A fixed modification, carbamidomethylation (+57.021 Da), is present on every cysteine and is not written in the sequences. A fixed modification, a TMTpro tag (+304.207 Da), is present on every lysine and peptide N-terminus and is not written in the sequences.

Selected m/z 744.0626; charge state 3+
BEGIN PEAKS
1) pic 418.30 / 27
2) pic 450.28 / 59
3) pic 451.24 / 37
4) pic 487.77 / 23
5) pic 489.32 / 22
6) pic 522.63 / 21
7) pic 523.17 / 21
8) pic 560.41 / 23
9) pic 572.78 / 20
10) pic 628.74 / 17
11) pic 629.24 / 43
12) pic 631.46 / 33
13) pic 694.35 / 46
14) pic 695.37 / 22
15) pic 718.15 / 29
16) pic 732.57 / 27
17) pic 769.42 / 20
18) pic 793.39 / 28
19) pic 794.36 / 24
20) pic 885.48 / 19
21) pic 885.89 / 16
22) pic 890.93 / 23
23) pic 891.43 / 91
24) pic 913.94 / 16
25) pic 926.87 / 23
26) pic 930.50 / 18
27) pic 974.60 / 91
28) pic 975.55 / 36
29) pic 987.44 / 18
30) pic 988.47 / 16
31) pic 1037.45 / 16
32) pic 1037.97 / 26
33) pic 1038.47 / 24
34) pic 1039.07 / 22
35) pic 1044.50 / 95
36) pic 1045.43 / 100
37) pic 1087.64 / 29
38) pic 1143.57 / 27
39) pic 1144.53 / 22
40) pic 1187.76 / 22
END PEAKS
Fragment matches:
450.28: y4
694.35: y6 +ED
793.39: y7 +V
930.50: y8 +H
987.44: y9 +G
1044.50: y10 +G
523.17: y10^2
1143.57: y11 +V
629.24: y12^2 +L
418.30: b1 +I
489.32: b2 +A
560.41: b3 +A
631.46: b4 +A
974.60: b7 +DLD
1087.64: b8 +L
769.42: b13^2
891.43: b15^2 +ED
926.87: b16^2 +A
695.37: y6 13C
975.55: b7 13C
1144.53: y11 13C
Proposed peptide: IAAADLDLVGGHVEDAFGR
Reliability: 99%
Mods: only the fixed ones; Molecular formula: C92[13C]7H157N25[15N]2O31; Precursor error: -2.4 ppm; Measured neutral mass: 2229.166 Da; Specificity: one end was not made by the enzyme; Residues whose order the peaks leave open: D5-D7, E14-D15, F17-R19

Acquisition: Sample organism: Streptomyces formicae. Sample details: material: whole-cell biomass; medium: SFM agar; time: 5 days growth. The protease here was trypsin. Spectra were acquired by CID fragmentation; the instrument was Orbitrap Eclipse. Fragments were measured at unit resolution, so match them within 0.5 m/z.